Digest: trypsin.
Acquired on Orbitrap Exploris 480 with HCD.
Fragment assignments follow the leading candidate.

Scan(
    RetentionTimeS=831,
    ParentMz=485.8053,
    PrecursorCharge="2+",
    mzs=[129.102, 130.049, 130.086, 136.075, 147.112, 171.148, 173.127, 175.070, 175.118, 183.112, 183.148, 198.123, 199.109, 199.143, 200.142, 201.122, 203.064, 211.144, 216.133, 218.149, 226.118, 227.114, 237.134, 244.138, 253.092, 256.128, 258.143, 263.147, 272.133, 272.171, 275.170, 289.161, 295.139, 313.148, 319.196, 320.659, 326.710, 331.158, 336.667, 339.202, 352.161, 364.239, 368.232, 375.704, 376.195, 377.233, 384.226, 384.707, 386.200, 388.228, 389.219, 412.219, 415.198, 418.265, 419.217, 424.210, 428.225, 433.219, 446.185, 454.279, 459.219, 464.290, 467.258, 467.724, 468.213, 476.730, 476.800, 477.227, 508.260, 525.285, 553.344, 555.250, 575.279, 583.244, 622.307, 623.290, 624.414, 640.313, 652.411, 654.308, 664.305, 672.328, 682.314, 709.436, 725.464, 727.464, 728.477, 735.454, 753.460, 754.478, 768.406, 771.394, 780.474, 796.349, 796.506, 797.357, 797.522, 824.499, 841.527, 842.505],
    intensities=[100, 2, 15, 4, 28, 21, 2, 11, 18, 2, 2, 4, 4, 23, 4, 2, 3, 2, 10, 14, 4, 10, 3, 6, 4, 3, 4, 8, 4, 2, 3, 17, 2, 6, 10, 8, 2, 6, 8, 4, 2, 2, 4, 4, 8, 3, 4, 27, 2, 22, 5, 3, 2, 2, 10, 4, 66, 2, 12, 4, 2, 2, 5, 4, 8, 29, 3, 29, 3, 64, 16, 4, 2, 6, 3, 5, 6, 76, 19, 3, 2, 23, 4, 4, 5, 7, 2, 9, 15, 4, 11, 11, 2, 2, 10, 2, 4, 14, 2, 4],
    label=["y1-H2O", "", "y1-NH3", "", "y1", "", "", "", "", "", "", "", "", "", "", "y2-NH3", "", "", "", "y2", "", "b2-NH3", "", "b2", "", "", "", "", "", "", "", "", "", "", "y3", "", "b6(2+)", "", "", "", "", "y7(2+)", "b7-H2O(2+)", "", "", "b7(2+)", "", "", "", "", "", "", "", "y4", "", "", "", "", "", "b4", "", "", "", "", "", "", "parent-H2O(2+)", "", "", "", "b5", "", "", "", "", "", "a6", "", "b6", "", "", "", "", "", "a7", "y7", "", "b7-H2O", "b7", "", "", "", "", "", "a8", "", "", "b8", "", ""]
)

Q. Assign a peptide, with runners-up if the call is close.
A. SRPIVVTAK [very strong, 99%]

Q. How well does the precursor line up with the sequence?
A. Since the calculated m/z is 485.8058, the error works out to -1.1 ppm.

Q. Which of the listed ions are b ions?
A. b2, b4, b5, b6, b7 and b8.

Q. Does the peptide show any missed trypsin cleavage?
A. Zero missed sites.

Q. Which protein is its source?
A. Putative RNA-binding protein EEED8.4 (EEED8.4, Q09295), residues 122 to 130 (other genes whose proteins hold it: 1).